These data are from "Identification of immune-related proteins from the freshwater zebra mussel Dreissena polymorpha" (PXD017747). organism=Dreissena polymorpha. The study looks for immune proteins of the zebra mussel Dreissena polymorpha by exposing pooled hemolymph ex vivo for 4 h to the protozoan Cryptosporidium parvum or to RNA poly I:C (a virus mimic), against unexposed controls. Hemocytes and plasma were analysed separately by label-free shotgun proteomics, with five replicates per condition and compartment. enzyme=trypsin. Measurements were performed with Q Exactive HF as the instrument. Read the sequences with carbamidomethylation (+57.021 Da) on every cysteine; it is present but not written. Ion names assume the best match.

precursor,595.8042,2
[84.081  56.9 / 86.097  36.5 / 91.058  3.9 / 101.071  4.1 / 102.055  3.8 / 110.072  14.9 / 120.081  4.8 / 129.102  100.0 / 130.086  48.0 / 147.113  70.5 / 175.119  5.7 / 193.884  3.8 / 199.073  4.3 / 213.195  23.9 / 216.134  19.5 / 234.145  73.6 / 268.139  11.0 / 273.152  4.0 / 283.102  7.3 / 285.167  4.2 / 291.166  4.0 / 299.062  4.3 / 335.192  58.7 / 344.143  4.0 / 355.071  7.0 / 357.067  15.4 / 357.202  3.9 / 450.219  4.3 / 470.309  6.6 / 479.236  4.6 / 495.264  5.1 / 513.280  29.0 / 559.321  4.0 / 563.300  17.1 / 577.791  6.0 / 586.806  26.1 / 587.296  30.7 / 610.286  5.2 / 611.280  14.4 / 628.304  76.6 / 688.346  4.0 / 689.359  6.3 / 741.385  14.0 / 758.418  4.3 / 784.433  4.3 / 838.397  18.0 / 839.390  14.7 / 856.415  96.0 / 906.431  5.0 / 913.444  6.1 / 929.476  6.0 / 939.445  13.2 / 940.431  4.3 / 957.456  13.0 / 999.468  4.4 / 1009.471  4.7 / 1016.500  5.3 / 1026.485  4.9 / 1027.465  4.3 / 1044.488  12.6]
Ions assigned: 147.113 [y1 +K], 234.145 [y2 +S], 335.192 [y3 +T], 450.219 [y4 +D], 563.300 [y5 +L], 906.431 [y8 +LDD], 285.167 [b2 +QR], 513.280 [b4 +LD], 628.304 [b5 +D], 741.385 [b6 +L], 856.415 [b7 +D], 957.456 [b8 +T], 479.236 [b8(2+)], 1044.488 [b9 +S], 129.102 [y1-H2O], 130.086 [y1-NH3], 216.134 [y2-H2O], 273.152 [y5-H2O(2+)], 268.139 [b2-NH3], 495.264 [b4-H2O], 610.286 [b5-H2O], 611.280 [b5-NH3], 838.397 [b7-H2O], 839.390 [b7-NH3], 939.445 [b8-H2O], 940.431 [b8-NH3], 1026.485 [b9-H2O], 1027.465 [b9-NH3], 101.071 [a1], 1016.500 [a9], 586.806 [prec-H2O(2+)], 587.296 [prec-NH3(2+)], 344.143 [internal-LDD], 84.081 [Imm-K-NH3], 86.097 [Imm-L/I]
ID: QRLDDLDTSK (very high)
Mods: none
Chemical formula: C48H83N15O20
Monoisotopic mass: 1189.5939 Da
Error: -0.0 ppm
Intensity explained: 85%
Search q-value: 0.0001
Organism: Dreissena polymorpha
Order taken from the database: Q1-R2, L3-D4